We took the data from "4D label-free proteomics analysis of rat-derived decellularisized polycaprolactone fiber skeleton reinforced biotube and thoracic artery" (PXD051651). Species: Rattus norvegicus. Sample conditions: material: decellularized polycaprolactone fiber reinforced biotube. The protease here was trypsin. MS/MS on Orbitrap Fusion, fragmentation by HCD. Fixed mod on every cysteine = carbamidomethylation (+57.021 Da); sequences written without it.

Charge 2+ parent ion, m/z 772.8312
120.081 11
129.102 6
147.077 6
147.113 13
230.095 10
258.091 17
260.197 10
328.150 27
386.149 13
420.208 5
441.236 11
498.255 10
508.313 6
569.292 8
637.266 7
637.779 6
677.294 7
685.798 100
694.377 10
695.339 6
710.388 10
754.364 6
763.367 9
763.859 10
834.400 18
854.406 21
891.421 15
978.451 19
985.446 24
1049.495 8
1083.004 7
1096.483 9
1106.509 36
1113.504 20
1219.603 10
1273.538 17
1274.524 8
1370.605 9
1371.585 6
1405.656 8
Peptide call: SSPCQMCGETFLK
Confidence: confident, 99%
PTMs: only the fixed ones
Molecular formula: C63H101N17O22S3
Calculated monoisotopic mass: 1543.6469 Da
Mass error: +0.6 ppm
Matched intensity: 54%
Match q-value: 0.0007
Protein: Tetraspanin-31 (Tspan31, Q5U1V9)
Observed mass: 1543.648 Da
Order not shown by the fragments: G8-E9, T10-F11
Explained peaks:
mz,ion
685.798,y11++
985.446,y8+
854.406,y7+
1113.504,y9+
258.091,internal-PC
1273.538,y10+
386.149,internal-PCQ
147.113,y1+
120.081,imm F
260.197,y2+
694.377,y6+
230.095,internal-PC-CO
1096.483,y9-NH3+
637.266,y10++
508.313,y4+
147.077,a2+
129.102,y1-H2O+